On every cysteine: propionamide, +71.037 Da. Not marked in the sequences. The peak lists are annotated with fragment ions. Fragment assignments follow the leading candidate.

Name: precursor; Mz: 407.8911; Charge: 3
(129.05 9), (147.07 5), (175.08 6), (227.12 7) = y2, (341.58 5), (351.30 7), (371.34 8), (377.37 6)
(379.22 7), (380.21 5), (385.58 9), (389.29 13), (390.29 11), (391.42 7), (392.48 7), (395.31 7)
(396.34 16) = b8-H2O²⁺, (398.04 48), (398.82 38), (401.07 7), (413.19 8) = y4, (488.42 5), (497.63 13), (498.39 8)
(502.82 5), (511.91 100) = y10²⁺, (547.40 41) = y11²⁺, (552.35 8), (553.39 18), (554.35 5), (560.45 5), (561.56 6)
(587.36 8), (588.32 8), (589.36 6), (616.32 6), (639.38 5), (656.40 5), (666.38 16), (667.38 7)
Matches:
- KAPGKDLVGEAH	highly likely
PTMs: none
Formula: C53H88N16O17
Calculated mass: 1220.6513 Da
Error: +0.1 ppm
Share of listed intensity explained: 34%
Cleavages seen: 4 of 11
Precursor neutral mass: 1220.651 Da

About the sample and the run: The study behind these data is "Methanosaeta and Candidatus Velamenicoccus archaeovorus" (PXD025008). Experimental condition: run type: fraction series; organism: Methanosaeta and Candidatus Velamenicoccus archaeovorus (enrichment culture); material: cells; medium: methanogenic medium with limonene as carbon source; fraction: gel slice 10. Peptides were generated by digestion with trypsin. Instrument: LTQ Orbitrap Velos, CID. Fragment m/z values are accurate only to about 0.5.